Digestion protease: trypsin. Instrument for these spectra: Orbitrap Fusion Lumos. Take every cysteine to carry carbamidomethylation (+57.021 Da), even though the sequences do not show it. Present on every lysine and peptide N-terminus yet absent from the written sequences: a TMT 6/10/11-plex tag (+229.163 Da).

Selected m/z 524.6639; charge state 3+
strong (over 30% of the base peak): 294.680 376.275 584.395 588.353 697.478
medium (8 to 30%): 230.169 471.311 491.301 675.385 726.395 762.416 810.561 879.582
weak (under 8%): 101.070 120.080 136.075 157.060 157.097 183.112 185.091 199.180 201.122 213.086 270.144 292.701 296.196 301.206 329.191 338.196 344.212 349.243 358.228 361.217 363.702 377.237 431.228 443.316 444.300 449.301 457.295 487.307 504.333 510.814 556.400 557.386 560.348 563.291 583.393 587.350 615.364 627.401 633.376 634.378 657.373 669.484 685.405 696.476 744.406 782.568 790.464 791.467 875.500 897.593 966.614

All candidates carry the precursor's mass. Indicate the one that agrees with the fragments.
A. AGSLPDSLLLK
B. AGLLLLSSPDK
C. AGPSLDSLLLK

AGLLLLSSPDK, candidate B. b and y ions that find a matching peak: 3 for A, 15 for B and 3 for C.

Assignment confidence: 0.99
Peak labels: 376.275 y1, 491.301 y2, 588.353 y3, 294.680 y3(2+), 675.385 y4, 338.196 y4(2+), 762.416 y5, 875.500 y6, 301.206 b1, 358.228 b2, 471.311 b3, 584.395 b4, 697.478 b5, 810.561 b6, 897.593 b7, 657.373 y4-H2O, 329.191 y4-H2O(2+), 744.406 y5-H2O, 879.582 b7-H2O, 966.614 b8-H2O, 443.316 a3, 556.400 a4, 669.484 a5, 782.568 a6, 157.097 int SP-CO, 183.112 int LS-H2O, 185.091 int SP, 201.122 int LS, 213.086 int PD, 230.169 whole tag